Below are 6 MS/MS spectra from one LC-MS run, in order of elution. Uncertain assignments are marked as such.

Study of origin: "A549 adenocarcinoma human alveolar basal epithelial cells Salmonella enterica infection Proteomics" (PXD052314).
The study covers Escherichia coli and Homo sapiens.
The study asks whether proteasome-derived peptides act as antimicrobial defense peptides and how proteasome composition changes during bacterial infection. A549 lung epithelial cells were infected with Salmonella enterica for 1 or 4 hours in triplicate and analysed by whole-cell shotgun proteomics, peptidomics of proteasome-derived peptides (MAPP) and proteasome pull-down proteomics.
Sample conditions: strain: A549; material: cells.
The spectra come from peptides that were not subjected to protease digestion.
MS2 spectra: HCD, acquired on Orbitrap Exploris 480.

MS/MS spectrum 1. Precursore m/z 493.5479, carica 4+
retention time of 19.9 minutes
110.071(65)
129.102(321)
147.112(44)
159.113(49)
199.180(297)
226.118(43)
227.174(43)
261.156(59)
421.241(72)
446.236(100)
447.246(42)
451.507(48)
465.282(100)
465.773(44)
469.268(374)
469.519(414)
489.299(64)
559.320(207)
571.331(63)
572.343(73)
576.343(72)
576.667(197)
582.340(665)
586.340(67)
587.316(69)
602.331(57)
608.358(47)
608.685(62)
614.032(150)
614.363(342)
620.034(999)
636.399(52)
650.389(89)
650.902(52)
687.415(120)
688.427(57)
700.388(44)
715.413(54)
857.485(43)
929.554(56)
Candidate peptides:
1) ILTRTDKTLNKKLGQNK [very strong]
Peak annotations: 147.112 is y1 | 261.156 is y2 | 446.236 is y4 | 559.320 is y5 | 687.415 is y6 | 572.343 is y10^2 | 636.399 is y11^2 | 582.340 is y15^3 | 620.034 is y16^3 | 227.174 is b2 | 700.388 is b6 | 929.554 is b8 | 465.282 is b8^2 | 129.102 is y1-H2O | 199.180 is a2 | 489.299 is precursor-NH3^4

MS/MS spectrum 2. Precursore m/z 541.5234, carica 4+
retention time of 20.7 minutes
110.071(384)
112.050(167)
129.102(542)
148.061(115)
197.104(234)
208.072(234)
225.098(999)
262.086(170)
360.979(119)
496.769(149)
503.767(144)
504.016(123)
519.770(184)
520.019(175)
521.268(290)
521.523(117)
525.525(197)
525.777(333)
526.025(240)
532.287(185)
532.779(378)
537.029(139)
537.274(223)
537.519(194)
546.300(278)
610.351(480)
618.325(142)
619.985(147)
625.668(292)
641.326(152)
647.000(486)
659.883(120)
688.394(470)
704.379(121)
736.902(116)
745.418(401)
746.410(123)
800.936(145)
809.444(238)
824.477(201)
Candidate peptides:
1) SHSSM[+15.9949]QNGVKVYNSRRPIS [strong]
Peak annotations: 496.769 is y8^2 | 546.300 is y9^2 | 610.351 is y10^2 | 659.883 is y11^2 | 688.394 is y12^2 | 745.418 is y13^2 | 809.444 is y14^2 | 647.000 is y17^3 | 225.098 is b2 | 736.902 is y13-NH3^2 | 800.936 is y14-NH3^2 | 197.104 is a2 | 525.525 is precursor-CH4SO^4 | 537.274 is precursor-NH3^4 | 110.071 is H immonium | 525.777 is precursor-CH4SO^4+i | 526.025 is precursor-CH4SO^4+2i

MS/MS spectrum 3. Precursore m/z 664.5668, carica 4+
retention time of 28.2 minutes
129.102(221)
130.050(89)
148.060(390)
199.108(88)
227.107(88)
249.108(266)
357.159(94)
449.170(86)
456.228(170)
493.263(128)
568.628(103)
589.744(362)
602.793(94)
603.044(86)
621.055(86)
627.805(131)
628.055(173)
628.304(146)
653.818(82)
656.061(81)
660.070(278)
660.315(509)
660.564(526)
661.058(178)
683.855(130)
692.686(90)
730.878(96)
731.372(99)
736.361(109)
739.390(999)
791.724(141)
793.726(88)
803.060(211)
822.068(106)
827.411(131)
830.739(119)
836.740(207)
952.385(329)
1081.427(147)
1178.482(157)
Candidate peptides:
1) SRSLGKVGTRCCTKPESERMPCTE [strong]
Peak annotations: 148.060 is y1 | 249.108 is y2 | 449.170 is y4 | 952.385 is y8 | 1081.427 is y9 | 1178.482 is y10 | 589.744 is y10^2 | 739.390 is b14^2 | 493.263 is b14^3 | 568.628 is b16^3 | 692.686 is b19^3 | 736.361 is b20^3 | 803.060 is b22^3 | 836.740 is b23^3 | 130.050 is y1-H2O | 730.878 is b14-NH3^2 | 660.070 is precursor-H2O^4 | 660.315 is precursor-NH3^4 | 660.564 is precursor-NH3^4+i

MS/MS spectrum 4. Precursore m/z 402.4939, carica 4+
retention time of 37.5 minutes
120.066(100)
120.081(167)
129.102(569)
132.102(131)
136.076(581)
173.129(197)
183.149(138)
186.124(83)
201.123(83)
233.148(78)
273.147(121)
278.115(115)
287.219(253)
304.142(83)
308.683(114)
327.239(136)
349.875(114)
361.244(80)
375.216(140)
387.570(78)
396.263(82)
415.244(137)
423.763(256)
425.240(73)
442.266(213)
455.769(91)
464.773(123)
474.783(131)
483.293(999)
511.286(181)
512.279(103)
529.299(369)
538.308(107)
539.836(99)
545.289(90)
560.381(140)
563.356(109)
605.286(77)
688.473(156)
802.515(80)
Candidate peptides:
1) KVVDSLYNKAKKLT [very strong]
Peak annotations: 120.066 is y1 | 233.148 is y2 | 361.244 is y3 | 560.381 is y5 | 688.473 is y6 | 802.515 is y7 | 483.293 is y8^2 | 539.836 is y9^2 | 327.239 is b3 | 442.266 is b4 | 529.299 is b5 | 474.783 is y8-NH3^2 | 425.240 is b4-NH3 | 511.286 is b5-H2O | 173.129 is int(SL-CO) | 201.123 is int(SL) | 278.115 is int(YN) | 136.076 is Y immonium

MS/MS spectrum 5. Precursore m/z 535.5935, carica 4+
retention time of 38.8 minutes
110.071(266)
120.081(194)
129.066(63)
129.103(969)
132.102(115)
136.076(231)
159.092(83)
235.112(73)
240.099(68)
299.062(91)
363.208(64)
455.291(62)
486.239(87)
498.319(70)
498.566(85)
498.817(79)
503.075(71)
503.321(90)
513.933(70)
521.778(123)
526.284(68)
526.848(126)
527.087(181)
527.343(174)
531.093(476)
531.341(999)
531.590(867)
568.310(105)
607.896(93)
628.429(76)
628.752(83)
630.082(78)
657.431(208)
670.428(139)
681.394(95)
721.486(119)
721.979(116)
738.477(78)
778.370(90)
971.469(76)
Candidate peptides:
1) QQSKILKVIRKNLVKKCL [weak]
2) QQSKILKVIRKNIVKKCL [weak]
The I/L forms fit the peaks equally well.
Peak annotations, assuming the first: 132.102 is y1 | 235.112 is y2 | 363.208 is y3 | 607.896 is y10^2 | 657.431 is y11^2 | 721.486 is y12^2 | 628.429 is y16^3 | 240.099 is b2-NH3 | 568.310 is b5-NH3 | 681.394 is b6-NH3 | 531.093 is precursor-H2O^4 | 531.341 is precursor-NH3^4 | 531.590 is precursor-NH3^4+i

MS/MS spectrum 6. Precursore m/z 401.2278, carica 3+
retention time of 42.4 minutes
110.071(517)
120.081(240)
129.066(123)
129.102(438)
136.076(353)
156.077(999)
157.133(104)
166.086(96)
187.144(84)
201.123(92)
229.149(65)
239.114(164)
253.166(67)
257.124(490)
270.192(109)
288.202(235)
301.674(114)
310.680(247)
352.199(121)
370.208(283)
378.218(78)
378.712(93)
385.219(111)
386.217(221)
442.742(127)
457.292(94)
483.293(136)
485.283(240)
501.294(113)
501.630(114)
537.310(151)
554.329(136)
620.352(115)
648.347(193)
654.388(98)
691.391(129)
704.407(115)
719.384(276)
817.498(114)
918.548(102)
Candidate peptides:
1) GATRVYAILTH [very strong]
Peak annotations: 156.077 is y1 | 257.124 is y2 | 370.208 is y3 | 483.293 is y4 | 554.329 is y5 | 537.310 is y9^2 | 129.066 is b2 | 386.217 is b4 | 485.283 is b5 | 648.347 is b6 | 719.384 is b7 | 239.114 is y2-H2O | 352.199 is y3-H2O | 457.292 is a5 | 620.352 is a6 | 691.391 is a7 | 110.071 is H immonium | 136.076 is Y immonium